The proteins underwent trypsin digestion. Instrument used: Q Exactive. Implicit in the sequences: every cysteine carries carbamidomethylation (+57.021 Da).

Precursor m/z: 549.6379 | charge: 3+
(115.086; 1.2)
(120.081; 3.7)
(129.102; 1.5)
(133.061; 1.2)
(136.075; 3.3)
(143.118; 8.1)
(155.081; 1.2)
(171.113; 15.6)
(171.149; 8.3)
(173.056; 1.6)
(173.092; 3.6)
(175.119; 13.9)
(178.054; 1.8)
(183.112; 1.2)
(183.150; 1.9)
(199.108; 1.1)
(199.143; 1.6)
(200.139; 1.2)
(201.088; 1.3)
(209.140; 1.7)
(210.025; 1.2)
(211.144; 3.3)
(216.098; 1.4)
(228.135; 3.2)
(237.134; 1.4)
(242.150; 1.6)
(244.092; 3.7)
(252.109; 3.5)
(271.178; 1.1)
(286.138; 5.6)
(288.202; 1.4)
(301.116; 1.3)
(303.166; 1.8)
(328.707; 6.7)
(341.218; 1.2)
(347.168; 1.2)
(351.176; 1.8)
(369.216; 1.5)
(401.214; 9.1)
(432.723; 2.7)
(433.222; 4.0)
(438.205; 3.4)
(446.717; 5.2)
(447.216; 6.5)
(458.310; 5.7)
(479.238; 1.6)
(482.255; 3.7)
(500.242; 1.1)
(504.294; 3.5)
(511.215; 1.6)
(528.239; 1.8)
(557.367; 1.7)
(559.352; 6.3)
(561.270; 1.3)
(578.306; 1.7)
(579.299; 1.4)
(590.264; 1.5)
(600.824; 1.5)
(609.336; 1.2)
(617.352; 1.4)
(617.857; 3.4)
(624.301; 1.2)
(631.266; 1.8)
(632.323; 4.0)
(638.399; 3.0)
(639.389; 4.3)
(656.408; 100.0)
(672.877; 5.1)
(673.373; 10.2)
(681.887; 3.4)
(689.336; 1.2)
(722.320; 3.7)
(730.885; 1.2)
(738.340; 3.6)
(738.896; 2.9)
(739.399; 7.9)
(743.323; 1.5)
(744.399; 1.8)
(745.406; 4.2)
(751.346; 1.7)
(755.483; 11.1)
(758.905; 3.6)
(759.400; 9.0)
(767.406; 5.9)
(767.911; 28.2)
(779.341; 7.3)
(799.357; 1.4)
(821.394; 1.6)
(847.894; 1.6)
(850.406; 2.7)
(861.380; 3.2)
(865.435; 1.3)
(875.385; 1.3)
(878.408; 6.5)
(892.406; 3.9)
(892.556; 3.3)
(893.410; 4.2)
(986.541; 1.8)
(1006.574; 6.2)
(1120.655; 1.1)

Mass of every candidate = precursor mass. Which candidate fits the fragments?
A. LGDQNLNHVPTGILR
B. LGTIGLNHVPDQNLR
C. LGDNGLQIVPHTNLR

A
Matched b and y fragment ions: 15 for A, 5 for B and 6 for C.

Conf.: 0.99
Fragment ions: 656.41: y6, 171.11: b2, 175.12: y1, 755.48: y7, 143.12: a2, 328.71: y6(2+), 559.35: y5, 1006.57: y9, 767.41: y14(2+), 458.31: y4, 286.14: b3, 446.72: b8(2+), 672.88: y12-17(2+), 639.39: y6-17, 244.09: internal DQ, 758.91: y14-17(2+), 738.34: b7-17, 252.11: internal NH, 438.21: b8-17(2+), 228.14: internal NL, 638.40: y6-18, 738.90: y13(2+), 351.18: internal NHV, 528.24: b5, 209.14: internal HV-28, 479.24: internal NLNH, 511.22: b5-17, 173.06: internal GD, 617.35: y11(2+), 237.13: internal HV, 288.20: y2, 216.10: internal DQ-28, 875.39: b8-17, 301.12: internal GDQ, 624.30: b6-17, 200.14: internal NL-28, 271.18: y2-17, 500.24: a5, 199.11: internal PT